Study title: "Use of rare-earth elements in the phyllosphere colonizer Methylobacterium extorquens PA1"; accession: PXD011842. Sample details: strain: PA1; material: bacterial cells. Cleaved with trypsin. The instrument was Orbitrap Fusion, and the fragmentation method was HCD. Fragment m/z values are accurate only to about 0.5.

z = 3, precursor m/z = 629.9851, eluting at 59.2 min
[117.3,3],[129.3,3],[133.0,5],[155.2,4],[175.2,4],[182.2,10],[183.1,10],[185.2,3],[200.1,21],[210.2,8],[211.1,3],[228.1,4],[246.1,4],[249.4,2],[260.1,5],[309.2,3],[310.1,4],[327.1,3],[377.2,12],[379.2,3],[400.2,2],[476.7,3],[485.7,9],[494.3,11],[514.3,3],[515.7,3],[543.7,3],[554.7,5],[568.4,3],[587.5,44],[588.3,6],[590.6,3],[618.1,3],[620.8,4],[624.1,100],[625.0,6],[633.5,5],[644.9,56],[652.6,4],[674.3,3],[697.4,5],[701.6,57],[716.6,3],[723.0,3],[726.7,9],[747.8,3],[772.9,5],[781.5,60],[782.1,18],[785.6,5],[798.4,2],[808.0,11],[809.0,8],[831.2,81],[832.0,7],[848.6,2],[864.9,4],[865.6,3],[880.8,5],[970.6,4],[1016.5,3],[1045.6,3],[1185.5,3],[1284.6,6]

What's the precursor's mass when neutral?
Subtract 1.00728 from the m/z and multiply the result by 3: 1886.933 Da.

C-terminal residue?
Arginine (R).

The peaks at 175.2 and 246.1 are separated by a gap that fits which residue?
A residue mass of 71.0, that of alanine (A), matches the observed gap of 70.9.

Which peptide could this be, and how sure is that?
- QVVC(+57.02)IDSVPERLDMAR (firm, 99%)

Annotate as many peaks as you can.
175.2 y1 | 200.1 a2 | 210.2 b2-H2O | 246.1 y2 | 309.2 b3-H2O | 310.1 b3-NH3 | 327.1 b3 | 377.2 y3 | 485.7 y8-NH3 2+ or y8-H2O 2+ | 494.3 y8 2+ | 543.7 y9 2+ | 587.5 y10 2+ or y15 3+ | 624.1 prec-H2O 3+ | 644.9 y11 2+ | 701.6 y12 2+ | 781.5 y13 2+ | 831.2 y14 2+